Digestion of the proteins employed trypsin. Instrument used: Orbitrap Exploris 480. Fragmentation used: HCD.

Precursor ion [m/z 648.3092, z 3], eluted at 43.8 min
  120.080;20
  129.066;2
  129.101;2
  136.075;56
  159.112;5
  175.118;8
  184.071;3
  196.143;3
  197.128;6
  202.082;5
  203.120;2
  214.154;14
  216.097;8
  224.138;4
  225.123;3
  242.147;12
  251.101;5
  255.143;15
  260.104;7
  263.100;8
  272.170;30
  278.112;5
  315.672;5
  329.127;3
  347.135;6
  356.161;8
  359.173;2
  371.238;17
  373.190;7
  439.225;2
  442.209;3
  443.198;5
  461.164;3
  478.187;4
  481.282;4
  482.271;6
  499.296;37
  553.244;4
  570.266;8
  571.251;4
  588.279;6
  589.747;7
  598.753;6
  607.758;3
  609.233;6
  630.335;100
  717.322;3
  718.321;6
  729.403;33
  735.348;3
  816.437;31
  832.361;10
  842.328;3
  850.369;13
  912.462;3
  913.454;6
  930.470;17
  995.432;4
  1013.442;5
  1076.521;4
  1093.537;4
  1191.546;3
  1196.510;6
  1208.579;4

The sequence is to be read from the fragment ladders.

From precursor m/z 648.3092 and charge 3+, the neutral mass comes to 1941.906 Da.

y ions: C-terminus first, starting mass water plus a proton (19.018):
y1 175.118: +156.100 = R
y2 272.170: +97.052 = P
y3 371.238: +99.068 = V
y4 499.296: +128.058 = Q
y5 630.335: +131.039 = M
y6 729.403: +99.068 = V
y7 816.437: +87.034 = S
y8 930.470: +114.033 = N
y9 1093.537: +163.067 = Y
y10 1208.579: +115.042 = D
From the final y ion to the full peptide (MH+): 734.33 = an unread stretch

In the b series, reading runs from the N-terminus and begins at a proton (1.007):
b2 242.147: +241.140 = a gap consistent with L/I + Q
b3 373.190: +131.043 = M
b5 588.279: +215.089 = a gap consistent with N + T, or Q + S
b6 735.348: +147.069 = F
b7 850.369: +115.021 = D
b8 1013.442: +163.073 = Y

Together the steps give <241.140>M<215.089>FDYNSVMQVPR, with each open stretch written as its mass.

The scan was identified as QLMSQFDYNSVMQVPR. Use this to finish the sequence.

QL accounts for the 241.140 gap (calc. 241.143).
SQ accounts for the 215.089 gap (calc. 215.091).
Total: 1941.908 Da calculated, 1941.906 Da from the precursor.

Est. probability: 99%
Fragment ions:
120.080 imm. F
136.075 imm. Y
175.118 y1
184.071 internal-NS-H2O
197.128 internal-VP
202.082 internal-NS
214.154 a2
216.097 internal-SQ
224.138 b2-H2O
225.123 b2-NH3
242.147 b2
255.143 y2-NH3
260.104 internal-MQ
263.100 internal-FD
272.170 y2
278.112 internal-YN
315.672 y5 2+
329.127 internal-MSQ-H2O
347.135 internal-MSQ
356.161 b3-NH3
359.173 internal-VMQ
371.238 y3
373.190 b3
442.209 b4-H2O
443.198 b4-NH3
478.187 internal-SQFD
481.282 y4-H2O
482.271 y4-NH3
499.296 y4
570.266 b5-H2O
571.251 b5-NH3
588.279 b5
630.335 y5
717.322 b6-H2O
718.321 b6-NH3
729.403 y6
735.348 b6
816.437 y7
832.361 b7-H2O
850.369 b7
912.462 y8-H2O
913.454 y8-NH3
930.470 y8
995.432 b8-H2O
1013.442 b8
1076.521 y9-NH3
1093.537 y9
1191.546 y10-NH3
1196.510 b10-H2O
1208.579 y10